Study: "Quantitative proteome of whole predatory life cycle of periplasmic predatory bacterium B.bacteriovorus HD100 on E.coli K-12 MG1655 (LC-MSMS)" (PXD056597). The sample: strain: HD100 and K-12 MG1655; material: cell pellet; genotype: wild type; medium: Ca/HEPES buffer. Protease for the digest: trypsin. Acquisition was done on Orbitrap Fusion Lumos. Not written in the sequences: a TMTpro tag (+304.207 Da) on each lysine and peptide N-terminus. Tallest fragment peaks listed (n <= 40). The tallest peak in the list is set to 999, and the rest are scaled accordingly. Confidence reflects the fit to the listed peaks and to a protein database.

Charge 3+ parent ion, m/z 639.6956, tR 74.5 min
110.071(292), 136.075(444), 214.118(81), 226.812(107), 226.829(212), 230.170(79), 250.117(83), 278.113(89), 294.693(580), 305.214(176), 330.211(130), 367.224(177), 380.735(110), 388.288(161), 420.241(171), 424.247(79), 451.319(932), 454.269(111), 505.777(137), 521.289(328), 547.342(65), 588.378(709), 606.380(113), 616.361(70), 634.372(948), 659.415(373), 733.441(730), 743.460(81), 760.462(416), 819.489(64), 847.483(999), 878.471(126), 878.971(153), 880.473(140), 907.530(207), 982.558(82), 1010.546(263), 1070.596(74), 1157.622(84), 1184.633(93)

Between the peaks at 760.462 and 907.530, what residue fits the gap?
They sit 147.068 apart, and that matches phenylalanine (F) (residue mass 147.068).

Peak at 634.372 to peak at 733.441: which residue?
The spacing of 99.069 matches valine (V), whose residue mass is 99.068.

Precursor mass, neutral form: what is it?
M = (m/z − 1.00728) × 3 = 1916.065 Da.

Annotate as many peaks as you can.
m/z 847.483: b5
m/z 634.372: b3
m/z 451.319: y1
m/z 733.441: b4
m/z 588.378: y2
m/z 294.693: y2²⁺
m/z 136.075: imm Y
m/z 760.462: y4
m/z 659.415: y3
m/z 521.289: b2
m/z 110.071: imm H
m/z 1010.546: b6
m/z 907.530: y5
m/z 305.214: tag ion
m/z 420.241: b1
m/z 330.211: y3²⁺
m/z 606.380: a3
m/z 454.269: y5²⁺
m/z 380.735: y4²⁺
m/z 1184.633: y7
m/z 278.113: int(NY)
m/z 1157.622: b7
m/z 250.117: int(NY-CO)
m/z 982.558: a6
m/z 214.118: int(VN)
m/z 1070.596: y6
m/z 616.361: b3-H2O
m/z 819.489: a5

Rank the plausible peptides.
DTLVNYFTAHK (99%)